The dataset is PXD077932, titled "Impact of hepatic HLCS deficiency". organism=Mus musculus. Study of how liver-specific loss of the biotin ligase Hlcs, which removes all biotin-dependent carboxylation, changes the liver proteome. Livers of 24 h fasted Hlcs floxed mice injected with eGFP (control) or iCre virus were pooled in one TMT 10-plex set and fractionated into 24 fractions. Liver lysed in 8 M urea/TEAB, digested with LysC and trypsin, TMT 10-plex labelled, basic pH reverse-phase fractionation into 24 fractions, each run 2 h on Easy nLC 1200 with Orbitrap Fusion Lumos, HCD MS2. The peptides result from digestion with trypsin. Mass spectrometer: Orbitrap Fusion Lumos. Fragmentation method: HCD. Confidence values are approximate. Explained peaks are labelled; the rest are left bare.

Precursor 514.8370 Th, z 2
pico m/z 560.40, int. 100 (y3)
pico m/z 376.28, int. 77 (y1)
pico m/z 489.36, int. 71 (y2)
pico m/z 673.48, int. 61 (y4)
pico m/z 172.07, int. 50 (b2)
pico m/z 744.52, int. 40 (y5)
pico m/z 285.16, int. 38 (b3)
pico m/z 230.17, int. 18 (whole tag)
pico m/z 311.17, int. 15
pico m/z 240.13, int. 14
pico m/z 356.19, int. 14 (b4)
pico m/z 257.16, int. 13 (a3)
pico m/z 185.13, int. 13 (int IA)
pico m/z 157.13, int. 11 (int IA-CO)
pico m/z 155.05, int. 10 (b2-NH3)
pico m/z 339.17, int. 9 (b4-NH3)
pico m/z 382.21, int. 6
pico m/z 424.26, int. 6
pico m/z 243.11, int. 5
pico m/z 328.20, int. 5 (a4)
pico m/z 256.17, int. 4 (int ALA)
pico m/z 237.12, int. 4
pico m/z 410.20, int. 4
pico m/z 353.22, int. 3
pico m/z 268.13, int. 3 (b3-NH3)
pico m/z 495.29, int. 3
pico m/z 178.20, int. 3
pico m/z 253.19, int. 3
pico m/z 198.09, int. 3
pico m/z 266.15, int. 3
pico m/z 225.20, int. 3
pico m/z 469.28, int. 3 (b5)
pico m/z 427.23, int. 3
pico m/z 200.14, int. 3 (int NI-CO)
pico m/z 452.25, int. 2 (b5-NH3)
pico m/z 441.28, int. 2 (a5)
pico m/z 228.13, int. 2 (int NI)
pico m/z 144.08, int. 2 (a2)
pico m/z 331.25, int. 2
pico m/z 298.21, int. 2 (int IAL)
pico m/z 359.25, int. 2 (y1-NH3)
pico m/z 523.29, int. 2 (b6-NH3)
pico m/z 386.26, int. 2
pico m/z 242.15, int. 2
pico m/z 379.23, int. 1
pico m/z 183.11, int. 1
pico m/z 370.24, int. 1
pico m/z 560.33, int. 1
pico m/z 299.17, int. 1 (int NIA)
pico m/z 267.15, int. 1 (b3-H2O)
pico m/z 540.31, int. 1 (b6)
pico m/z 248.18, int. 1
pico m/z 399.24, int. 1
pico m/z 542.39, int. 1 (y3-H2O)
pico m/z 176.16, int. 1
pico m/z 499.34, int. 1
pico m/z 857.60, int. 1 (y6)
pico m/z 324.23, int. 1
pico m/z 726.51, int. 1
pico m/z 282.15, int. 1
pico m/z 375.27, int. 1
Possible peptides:
* GNIALAIK[+229.1629], probability 0.99
Mods: a TMT 6/10/11-plex tag on K8; Theoretical neutral mass: 1027.6593 Da; Error: +0.2 ppm; Share of listed intensity explained: 85%; Cleavages seen: 6 of 7; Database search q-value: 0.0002; From protein: Hydroxysteroid dehydrogenase-like protein 2 (Hsdl2, Q2TPA8); Position in protein: 471-478; Organism: Mus musculus; Measured neutral mass: 1027.659 Da